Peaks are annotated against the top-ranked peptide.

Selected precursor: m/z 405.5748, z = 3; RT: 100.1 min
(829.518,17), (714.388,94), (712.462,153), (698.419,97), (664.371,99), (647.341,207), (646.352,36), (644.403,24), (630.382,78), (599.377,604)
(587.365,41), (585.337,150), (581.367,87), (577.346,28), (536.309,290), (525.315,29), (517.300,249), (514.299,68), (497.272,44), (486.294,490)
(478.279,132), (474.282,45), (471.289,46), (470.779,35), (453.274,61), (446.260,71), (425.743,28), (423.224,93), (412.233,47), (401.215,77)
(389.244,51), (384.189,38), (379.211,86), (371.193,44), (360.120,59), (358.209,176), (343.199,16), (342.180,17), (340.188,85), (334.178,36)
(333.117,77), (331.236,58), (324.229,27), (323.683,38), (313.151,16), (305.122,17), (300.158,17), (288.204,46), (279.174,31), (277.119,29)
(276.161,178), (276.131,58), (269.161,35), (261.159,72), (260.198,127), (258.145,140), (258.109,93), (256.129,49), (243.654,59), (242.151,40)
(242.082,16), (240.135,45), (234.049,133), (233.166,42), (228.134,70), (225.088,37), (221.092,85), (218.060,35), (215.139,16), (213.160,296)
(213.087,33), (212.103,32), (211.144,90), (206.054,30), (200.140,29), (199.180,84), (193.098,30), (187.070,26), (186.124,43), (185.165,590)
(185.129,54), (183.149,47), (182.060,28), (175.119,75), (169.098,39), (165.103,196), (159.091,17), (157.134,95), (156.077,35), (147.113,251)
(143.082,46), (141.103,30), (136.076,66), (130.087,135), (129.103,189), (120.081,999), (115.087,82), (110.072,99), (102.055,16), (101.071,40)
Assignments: 147.113 is y1+ | 517.300 is y5+ | 129.103 is y1-H2O+ | 585.337 is b6+ | 130.087 is y1-NH3+ | 260.198 is y2+ | 698.419 is b7+ | 630.382 is y6+ | 401.215 is b4+ | 446.260 is y4+ | 514.299 is b5+ | 331.236 is y3+ | 256.129 is b2-NH3+ | 497.272 is b5-NH3+ | 384.189 is b4-NH3+ | 313.151 is b3-NH3+
Peptide call: SK[Carbamidomethyl]GALAIADALK
Confidence: low, 60%
Other contenders: [Carbamidomethyl]-SKGALAIADALK - very low, 15%
Localization is not certain.
Measured neutral mass: 1213.703 Da

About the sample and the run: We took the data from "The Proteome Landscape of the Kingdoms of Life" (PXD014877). Sample details: organism: Gallus gallus; fraction: high-pH fraction 7. Digestion enzyme: trypsin. Mass spectrometer Q Exactive, fragmentation HCD.